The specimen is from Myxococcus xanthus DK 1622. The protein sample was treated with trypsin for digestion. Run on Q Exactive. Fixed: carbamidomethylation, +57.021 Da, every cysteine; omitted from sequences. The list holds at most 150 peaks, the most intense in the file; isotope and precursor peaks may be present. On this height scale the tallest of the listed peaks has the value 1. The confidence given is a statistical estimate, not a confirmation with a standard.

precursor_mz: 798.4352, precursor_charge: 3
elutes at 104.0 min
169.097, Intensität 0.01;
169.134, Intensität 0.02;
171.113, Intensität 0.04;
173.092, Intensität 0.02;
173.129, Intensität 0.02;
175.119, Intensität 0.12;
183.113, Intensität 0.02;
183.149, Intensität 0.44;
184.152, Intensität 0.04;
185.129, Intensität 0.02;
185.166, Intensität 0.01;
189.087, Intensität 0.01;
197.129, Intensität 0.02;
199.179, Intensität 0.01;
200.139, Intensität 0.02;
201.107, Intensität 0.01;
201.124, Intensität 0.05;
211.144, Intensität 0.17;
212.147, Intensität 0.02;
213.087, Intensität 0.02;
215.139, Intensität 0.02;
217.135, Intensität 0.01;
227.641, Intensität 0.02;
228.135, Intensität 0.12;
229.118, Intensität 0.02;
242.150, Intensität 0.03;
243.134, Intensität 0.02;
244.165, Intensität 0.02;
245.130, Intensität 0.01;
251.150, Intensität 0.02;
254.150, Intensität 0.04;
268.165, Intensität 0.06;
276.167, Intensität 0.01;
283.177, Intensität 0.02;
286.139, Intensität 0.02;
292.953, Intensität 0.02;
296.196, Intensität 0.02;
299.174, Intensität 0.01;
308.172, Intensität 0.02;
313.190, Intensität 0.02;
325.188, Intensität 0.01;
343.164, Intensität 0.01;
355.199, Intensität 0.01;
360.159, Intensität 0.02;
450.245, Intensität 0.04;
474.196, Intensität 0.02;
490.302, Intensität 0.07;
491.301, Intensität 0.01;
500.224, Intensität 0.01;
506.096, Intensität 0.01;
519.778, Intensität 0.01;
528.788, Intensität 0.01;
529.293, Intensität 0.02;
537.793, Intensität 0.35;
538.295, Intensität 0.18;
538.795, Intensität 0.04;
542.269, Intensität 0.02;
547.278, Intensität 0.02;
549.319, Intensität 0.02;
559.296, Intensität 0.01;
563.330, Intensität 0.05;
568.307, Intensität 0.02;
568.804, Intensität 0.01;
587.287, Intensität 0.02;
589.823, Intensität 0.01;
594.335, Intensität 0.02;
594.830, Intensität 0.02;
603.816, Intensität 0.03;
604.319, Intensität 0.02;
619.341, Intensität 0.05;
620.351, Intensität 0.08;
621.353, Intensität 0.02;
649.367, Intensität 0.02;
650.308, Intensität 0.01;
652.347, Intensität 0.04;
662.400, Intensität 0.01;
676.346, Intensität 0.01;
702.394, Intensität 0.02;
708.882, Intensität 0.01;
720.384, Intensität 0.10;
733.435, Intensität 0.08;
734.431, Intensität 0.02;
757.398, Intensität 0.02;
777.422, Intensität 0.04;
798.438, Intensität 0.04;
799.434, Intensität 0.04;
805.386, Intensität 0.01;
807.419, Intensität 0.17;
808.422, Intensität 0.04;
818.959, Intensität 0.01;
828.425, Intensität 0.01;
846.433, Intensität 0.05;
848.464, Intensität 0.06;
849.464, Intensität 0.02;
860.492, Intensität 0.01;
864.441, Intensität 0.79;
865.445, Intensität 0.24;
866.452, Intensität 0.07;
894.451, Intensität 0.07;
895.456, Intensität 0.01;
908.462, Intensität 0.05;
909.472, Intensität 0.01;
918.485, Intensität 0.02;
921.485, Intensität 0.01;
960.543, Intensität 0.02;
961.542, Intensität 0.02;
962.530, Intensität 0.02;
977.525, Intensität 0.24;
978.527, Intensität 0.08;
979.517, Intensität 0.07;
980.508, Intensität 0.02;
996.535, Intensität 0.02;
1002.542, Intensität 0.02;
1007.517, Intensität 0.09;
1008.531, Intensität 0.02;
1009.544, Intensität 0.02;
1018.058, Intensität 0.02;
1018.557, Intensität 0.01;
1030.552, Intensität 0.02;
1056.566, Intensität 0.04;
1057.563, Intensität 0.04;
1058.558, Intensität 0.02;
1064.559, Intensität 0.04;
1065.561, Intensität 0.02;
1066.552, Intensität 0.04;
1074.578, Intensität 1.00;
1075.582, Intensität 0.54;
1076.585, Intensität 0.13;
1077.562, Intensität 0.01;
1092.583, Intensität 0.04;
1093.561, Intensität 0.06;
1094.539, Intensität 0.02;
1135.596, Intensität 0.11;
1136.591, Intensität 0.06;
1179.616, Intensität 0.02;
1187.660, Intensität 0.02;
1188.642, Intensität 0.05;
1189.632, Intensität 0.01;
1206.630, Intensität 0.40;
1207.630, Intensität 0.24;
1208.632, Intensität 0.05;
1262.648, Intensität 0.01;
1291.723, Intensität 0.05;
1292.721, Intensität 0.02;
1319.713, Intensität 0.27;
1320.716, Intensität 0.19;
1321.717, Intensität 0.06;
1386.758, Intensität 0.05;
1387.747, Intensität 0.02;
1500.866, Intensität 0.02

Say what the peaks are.
y10 (1074.58), y8 (864.44), y10 13C (1075.58), LP-CO internal (183.15), b13 (1206.63), y10 2+ (537.79), b14 (1319.71), y8 13C (865.45), b13 13C (1207.63), y9 (977.53), b14 13C (1320.72), y10 2+ 13C (538.30), LP internal (211.14), y7 (807.42), y10 13C2 (1076.59), y1 (175.12), b3 (228.14), b12 (1135.60), y6 (720.38), b10 (1007.52), y9 13C (978.53), a9 (866.45), b9 (894.45), y4 (490.30), PIG internal (268.17), b14 13C2 (1321.72), b12 13C (1136.59), y14 (1386.76), y5 (619.34), DL-CO internal (201.12), a14 (1291.72), b13 13C2 (1208.63), y8-H2O (846.43), b11 (1064.56), LP-CO internal 13C (184.15), y10-NH3 (1057.56), y7 13C (808.42), p 3+ (798.44), y10-H2O (1056.57), y10 2+ 13C2 (538.80), GL internal (171.11), LGA internal (242.15), b13 2+ (603.82), TL-H2O internal (197.13), y11 (1187.66), a3 (200.14), AL internal (185.13), b11 13C (1065.56), y19 2+ (960.54), b12 2+ (568.31), y11 2+ (594.34), b8 (757.40), a14 13C (1292.72), DLG internal (286.14), GLH internal (308.17), y10-NH3 13C (1058.56), b6 (587.29), b13 2+ 13C (604.32), LH internal (251.15), LMD internal (360.16), y20 2+ (1018.06), b5 (474.20), TL internal (215.14), DL internal (229.12), LGAA internal (313.19), LP internal 13C (212.15), y16 2+ (818.96), b15 2+ (708.88), y20 2+ 13C (1018.56), LM-CO internal (217.14), y2 (276.17), y10-H2O 2+ (528.79), b12 2+ 13C (568.80), b9 13C (895.46), LM internal (245.13), b12-H2O 2+ (559.30), PIGS internal (355.20), ST internal (189.09), y4 13C (491.30)

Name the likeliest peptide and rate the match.
GGLMDLGLHLGAALPIGSTETLTR
Confidence: 0.99

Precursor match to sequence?
The calculated value is m/z 798.4334, and the resulting error is +2.2 ppm.

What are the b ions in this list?
b3, b5, b6, b8, b9, b10, b11, b12, b13, b14 and b15.

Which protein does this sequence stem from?
OmpA domain protein (MXAN_5042, Q1D2C6), residues 176 to 199.